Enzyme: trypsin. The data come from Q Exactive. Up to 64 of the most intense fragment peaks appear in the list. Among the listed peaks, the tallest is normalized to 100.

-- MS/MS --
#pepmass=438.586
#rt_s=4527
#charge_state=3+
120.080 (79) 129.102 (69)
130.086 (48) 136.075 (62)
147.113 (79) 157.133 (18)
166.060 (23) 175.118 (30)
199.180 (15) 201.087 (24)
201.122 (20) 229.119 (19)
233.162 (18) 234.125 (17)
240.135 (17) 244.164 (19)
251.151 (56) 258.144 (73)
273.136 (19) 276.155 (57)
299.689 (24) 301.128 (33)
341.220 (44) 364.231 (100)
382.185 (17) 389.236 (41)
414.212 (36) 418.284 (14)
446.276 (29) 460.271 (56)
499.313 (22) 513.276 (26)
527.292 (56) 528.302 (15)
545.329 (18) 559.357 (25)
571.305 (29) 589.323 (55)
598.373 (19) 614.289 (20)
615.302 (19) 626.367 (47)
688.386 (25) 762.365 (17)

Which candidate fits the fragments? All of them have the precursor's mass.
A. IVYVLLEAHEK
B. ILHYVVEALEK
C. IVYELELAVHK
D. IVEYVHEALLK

B, namely ILHYVVEALEK. Looking at matched b and y ions, we get 2 for A, 9 for B, 1 for C and 1 for D.

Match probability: 98%
Matched peaks: {"y1-H2O": 129.102, "y1-NH3": 130.086, "imm Y": 136.075, "y1": 147.113, "a2": 199.180, "internal-EA": 201.087, "internal-VE-CO": 201.122, "internal-VE": 229.119, "internal-LH": 251.151, "y2-H2O": 258.144, "internal-HY-CO": 273.136, "y2": 276.155, "internal-HY": 301.128, "b3": 364.231, "y3": 389.236, "internal-LHY": 414.212, "y4": 460.271, "b4": 527.292, "y5-H2O": 571.305, "y5": 589.323, "a5": 598.373, "b5": 626.367, "y6": 688.386}